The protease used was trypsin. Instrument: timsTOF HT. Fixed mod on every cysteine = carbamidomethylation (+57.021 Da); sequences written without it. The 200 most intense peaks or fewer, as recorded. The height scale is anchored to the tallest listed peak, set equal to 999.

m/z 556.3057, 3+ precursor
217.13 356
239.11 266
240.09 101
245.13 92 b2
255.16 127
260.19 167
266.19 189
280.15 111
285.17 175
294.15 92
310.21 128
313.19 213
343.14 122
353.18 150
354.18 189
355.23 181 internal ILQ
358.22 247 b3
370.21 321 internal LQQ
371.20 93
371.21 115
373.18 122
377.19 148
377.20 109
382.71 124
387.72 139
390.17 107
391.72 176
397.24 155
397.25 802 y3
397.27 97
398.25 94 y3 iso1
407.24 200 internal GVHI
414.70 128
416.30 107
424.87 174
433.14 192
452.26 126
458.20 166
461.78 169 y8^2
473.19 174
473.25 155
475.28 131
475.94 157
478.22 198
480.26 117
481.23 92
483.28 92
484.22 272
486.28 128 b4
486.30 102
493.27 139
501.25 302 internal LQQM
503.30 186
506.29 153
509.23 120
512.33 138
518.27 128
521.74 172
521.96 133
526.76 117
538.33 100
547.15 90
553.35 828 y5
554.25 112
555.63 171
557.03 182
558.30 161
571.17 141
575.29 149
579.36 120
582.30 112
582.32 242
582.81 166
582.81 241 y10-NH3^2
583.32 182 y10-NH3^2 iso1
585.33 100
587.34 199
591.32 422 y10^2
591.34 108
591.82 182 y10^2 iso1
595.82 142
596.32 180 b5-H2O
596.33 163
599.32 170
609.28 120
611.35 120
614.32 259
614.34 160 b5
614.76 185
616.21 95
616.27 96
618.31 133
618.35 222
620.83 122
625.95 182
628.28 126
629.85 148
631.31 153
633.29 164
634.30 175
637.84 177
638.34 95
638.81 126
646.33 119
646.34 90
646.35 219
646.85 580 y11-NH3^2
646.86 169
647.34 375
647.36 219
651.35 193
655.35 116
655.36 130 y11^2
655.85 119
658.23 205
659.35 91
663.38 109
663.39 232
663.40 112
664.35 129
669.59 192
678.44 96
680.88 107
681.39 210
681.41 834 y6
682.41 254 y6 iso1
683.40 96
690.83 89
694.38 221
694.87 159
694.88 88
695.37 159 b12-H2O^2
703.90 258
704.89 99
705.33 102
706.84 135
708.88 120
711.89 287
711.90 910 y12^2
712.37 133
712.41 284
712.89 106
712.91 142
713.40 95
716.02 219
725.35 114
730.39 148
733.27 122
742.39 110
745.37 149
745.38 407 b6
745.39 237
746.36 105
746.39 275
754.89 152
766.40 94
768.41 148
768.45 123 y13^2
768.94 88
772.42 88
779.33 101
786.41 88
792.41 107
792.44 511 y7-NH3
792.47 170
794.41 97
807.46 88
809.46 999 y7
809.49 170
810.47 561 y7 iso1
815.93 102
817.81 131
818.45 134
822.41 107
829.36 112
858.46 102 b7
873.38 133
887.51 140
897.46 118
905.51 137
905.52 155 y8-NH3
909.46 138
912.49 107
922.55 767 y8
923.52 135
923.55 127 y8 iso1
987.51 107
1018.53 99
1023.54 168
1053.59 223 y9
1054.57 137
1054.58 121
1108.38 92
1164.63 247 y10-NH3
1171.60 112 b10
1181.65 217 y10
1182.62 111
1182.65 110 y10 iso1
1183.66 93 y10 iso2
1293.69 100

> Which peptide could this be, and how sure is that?
MILQQMLQQGVHIK, probability 99%

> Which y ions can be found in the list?
y3, y5, y6, y7, y8, y9, y10, y11, y12 and y13.

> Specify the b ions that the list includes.
b2, b3, b4, b5, b6, b7 and b10.